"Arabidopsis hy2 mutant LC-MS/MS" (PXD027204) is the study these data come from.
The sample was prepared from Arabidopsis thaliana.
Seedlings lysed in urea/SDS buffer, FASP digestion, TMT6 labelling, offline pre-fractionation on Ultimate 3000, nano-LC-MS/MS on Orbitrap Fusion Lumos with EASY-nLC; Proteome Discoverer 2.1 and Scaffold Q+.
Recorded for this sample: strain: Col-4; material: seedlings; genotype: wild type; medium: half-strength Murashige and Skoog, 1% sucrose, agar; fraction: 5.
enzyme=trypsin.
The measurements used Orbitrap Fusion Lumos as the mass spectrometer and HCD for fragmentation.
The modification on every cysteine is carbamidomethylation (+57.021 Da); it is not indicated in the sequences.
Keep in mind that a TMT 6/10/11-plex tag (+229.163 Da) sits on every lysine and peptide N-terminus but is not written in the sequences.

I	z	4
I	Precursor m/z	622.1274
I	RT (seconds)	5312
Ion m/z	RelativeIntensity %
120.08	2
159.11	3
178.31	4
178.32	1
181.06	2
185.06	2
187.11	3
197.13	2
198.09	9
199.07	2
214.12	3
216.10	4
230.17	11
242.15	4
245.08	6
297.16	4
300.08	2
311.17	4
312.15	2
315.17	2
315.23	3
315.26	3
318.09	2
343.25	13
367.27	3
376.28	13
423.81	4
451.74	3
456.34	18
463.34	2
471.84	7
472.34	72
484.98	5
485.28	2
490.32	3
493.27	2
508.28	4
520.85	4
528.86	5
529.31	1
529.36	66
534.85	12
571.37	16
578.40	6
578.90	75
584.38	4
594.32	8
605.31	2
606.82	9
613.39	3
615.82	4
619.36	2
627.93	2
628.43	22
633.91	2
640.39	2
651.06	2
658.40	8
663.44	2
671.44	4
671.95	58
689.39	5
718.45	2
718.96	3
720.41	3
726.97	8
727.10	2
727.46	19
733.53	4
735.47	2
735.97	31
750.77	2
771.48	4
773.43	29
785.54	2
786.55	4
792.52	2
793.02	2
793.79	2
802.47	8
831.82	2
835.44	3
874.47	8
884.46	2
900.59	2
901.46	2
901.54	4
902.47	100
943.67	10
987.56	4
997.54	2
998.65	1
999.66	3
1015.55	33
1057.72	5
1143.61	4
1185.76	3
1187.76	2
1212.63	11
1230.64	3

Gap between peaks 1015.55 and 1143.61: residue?
Gap 128.06: glutamine (Q), residue mass 128.06.

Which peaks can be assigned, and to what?
376.28,y1 +K
733.53,y2 +K
367.27,y2++
423.81,y3++ +I
943.67,y4 +P
472.34,y4++
315.23,y4+++
1057.72,y5 +N
529.36,y5++
578.90,y6++ +V
628.43,y7++ +V
671.95,y8++ +S
735.97,y9++ +Q
792.52,y10++ +I
343.25,b1 +I
456.34,b2 +I
571.37,b3 +N[Deamidated]
658.40,b4 +S
773.43,b5 +D
902.47,b6 +E
1015.55,b7 +I
1143.61,b8 +Q
1230.64,b9 +S
520.85,y5-NH3++
663.44,y8-NH3++
726.97,y9-H2O++
727.46,y9-NH3++
640.39,b4-H2O
884.46,b6-H2O
997.54,b7-H2O
1212.63,b9-H2O
315.26,a1
874.47,a6
987.56,a7
159.11,SV-CO internal
187.11,SV internal
198.09,QS-H2O internal
214.12,VN internal
216.10,QS internal
242.15,IQ internal
245.08,DE internal
297.16,QSV-H2O internal
300.08,N[Deamidated]SD-H2O internal
311.17,VNP internal
315.17,QSV internal
318.09,N[Deamidated]SD internal
230.17,intact tag
793.02,y10++ isotope

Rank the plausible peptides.
IIN[Deamidated]SDEIQSVVNPIKK (confident)

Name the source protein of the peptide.
Large ribosomal subunit protein uL4z (RPL4A, Q9SF40), residues 298 to 313 (not unique: other genes encoding it, 3).